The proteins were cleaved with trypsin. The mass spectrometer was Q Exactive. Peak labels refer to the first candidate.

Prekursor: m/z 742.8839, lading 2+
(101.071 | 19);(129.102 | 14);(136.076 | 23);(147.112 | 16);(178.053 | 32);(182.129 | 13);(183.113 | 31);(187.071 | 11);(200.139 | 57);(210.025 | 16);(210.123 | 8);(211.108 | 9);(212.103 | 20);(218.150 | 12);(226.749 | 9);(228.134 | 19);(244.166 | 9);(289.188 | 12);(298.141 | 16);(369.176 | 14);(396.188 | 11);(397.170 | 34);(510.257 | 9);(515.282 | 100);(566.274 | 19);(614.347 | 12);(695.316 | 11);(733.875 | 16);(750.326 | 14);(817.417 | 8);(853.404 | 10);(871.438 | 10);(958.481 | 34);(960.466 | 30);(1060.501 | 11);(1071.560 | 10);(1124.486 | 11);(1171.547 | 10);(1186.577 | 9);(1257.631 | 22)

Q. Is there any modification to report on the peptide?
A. No modifications to list.

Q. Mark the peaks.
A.
- 147.112: y1 +K
- 218.150: y2 +A
- 289.188: y3 +A
- 515.282: y5 +PE
- 614.347: y6 +V
- 871.438: y8 +EQ
- 958.481: y9 +S
- 1071.560: y10 +L
- 1186.577: y11 +D
- 1257.631: y12 +A
- 228.134: b2 +QV
- 129.102: y1-H2O
- 210.123: b2-H2O
- 211.108: b2-NH3
- 396.188: b4-H2O
- 397.170: b4-NH3
- 510.257: b5-NH3
- 853.404: b8-H2O
- 101.071: a1
- 200.139: a2
- 733.875: parent-H2O 2+
- 187.071: int. AD
- 298.141: int. PEA
- 369.176: int. PEAA

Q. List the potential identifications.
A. {"QVADLSEQVPEAAK": 0.99}

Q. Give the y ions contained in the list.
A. y1, y2, y3, y5, y6, y8, y9, y10, y11 and y12.

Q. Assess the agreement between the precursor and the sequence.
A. The error is +0.9 ppm, given a calculated m/z of 742.8832.